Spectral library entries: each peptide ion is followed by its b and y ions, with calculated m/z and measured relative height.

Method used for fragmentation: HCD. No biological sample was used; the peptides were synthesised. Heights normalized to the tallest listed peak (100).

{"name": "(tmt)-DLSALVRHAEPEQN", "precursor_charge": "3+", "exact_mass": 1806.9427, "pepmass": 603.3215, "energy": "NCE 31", "peaks": [[133.061,17,"y1"],[261.119,9,"y2"],[345.197,3,"b1"],[458.281,2,"b2"],[487.215,14,"y4"],[492.806,7,"b7^2+"],[545.313,2,"b3"],[561.335,8,"b8^2+"],[596.854,15,"b9^2+"],[616.350,4,"b4"],[661.375,100,"b10^2+"],[709.901,3,"b11^2+"],[729.434,3,"b5"],[774.423,35,"b12^2+"],[838.452,10,"b13^2+"]]}

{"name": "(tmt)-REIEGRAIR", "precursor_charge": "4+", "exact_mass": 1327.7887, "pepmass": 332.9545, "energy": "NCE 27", "peaks": [[175.119,23,"y1"],[193.639,8,"b1^2+"],[258.161,14,"b2^2+"],[286.685,100,"y5^2+"],[288.203,17,"y2"],[314.703,9,"b3^2+"],[324.193,20,"b6^3+"],[347.872,11,"b7^3+"],[351.206,51,"y6^2+"],[359.240,21,"y3"],[379.224,33,"b4^2+"],[385.566,10,"b8^3+"],[407.748,42,"y7^2+"],[472.270,12,"y8^2+"]]}

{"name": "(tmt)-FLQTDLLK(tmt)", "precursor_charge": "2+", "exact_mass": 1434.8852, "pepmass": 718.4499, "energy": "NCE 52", "peaks": [[376.276,36,"y1"],[377.239,100,"b1"],[489.360,15,"y2"],[490.323,33,"b2"],[602.444,9,"y3"],[618.381,13,"b3"],[717.471,2,"y4"],[719.429,3,"b4"],[834.456,21,"b5"]]}

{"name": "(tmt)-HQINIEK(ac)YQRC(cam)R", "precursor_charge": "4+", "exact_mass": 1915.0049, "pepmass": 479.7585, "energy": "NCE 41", "peaks": [[175.119,13,"y1"],[184.118,19,"b1^2+"],[246.129,1,"y3^2+"],[248.147,30,"b2^2+"],[304.690,3,"b3^2+"],[335.150,9,"y2"],[361.711,5,"b4^2+"],[367.229,100,"b1"],[391.690,3,"y5^2+"],[476.743,20,"y6^2+"],[495.288,44,"b2"],[541.264,19,"y7^2+"],[597.806,17,"y8^2+"],[608.372,3,"b3"],[654.828,23,"y9^2+"],[711.370,3,"y10^2+"],[722.415,2,"b4"],[782.373,1,"y5"]]}

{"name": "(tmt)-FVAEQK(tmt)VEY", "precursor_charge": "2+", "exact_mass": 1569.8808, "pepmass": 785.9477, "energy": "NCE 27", "peaks": [[377.239,40,"b1"],[476.307,20,"b2"],[581.355,40,"b6^2+"],[630.889,60,"b7^2+"],[676.387,20,"b4"],[695.411,100,"b8^2+"],[1095.588,40,"y7"],[1194.657,20,"y8"]]}

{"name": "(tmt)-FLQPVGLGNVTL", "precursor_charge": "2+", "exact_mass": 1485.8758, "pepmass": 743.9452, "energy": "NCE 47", "peaks": [[132.102,4,"y1"],[233.150,8,"y2"],[377.239,49,"b1"],[490.323,53,"b2"],[618.381,100,"b3"],[715.434,4,"b4"],[814.502,7,"b5"],[871.524,14,"b6"]]}

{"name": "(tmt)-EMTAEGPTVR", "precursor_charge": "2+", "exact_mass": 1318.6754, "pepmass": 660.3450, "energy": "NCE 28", "peaks": [[175.119,70,"y1"],[274.187,9,"y2"],[359.213,49,"b1"],[472.288,7,"y4"],[490.253,23,"b2"],[529.309,100,"y5"],[591.301,28,"b3"],[658.352,8,"y6"],[662.338,39,"b4"],[729.389,15,"y7"],[791.381,75,"b5"],[830.437,22,"y8"],[848.402,58,"b6"],[945.455,3,"b7"],[961.477,38,"y9"],[1046.503,20,"b8"],[1145.571,12,"b9"]]}

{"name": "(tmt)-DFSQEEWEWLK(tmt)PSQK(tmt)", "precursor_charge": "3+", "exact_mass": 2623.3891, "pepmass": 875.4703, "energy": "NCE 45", "peaks": [[345.197,100,"b1"],[376.276,38,"y1"],[492.266,24,"b2"],[504.334,13,"y2"],[523.342,4,"y5^2+"],[579.298,26,"b3"],[579.884,1,"y6^2+"],[591.366,14,"y3"],[672.924,2,"y7^2+"],[688.419,62,"y4"],[707.356,23,"b4"],[836.399,31,"b5"],[965.441,34,"b6"],[1045.677,3,"y5"],[1151.521,10,"b7"],[1280.563,12,"b8"]]}